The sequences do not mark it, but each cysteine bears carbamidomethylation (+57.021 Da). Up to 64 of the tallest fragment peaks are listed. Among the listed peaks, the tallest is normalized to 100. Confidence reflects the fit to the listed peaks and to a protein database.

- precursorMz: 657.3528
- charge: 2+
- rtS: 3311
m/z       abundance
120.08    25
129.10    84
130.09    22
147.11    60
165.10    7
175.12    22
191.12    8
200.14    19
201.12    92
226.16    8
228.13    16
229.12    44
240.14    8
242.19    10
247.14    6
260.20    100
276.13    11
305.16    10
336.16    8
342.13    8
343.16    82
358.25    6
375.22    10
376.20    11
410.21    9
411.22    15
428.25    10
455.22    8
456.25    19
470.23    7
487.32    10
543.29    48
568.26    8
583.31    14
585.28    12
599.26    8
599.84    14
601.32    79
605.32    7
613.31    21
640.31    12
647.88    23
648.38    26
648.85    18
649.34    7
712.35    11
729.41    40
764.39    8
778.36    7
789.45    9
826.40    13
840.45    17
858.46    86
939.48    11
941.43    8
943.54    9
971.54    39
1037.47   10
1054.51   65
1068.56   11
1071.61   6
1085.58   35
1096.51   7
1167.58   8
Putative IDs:
#1 DLNIEKPEDLK | confident
Modifications: none; Molecular formula: C57H96N14O21; Mass error: +2.7 ppm; Backbone bonds with an ion: 9 of 10; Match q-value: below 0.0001; From protein: Bifunctional purine biosynthesis protein PurH (purH, A0A415A727); Taxon: Bacteroides intestinalis; Residues whose order the peaks leave open: P7-E8
Labelled peaks:
129.10,y1-H2O
130.09,y1-NH3
147.11,y1
200.14,int. LN-CO
201.12,a2
226.16,int. KP
228.13,int. LN
229.12,b2
242.19,y2-H2O
260.20,y2
342.13,int. PED
343.16,b3
375.22,y3
428.25,a4
456.25,b4
470.23,int. KPED
543.29,y9++
568.26,b5-NH3
583.31,y5-H2O
599.84,y10++
601.32,y5
729.41,y6
840.45,y7-H2O
858.46,y7
939.48,b8
971.54,y8
1037.47,b9-NH3
1054.51,b9
1068.56,y9-NH3
1085.58,y9
1167.58,b10

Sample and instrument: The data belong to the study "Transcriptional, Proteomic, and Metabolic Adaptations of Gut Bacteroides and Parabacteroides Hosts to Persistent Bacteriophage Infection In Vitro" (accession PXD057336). The protease used was trypsin. Data were collected with HCD fragmentation on Orbitrap Exploris 480.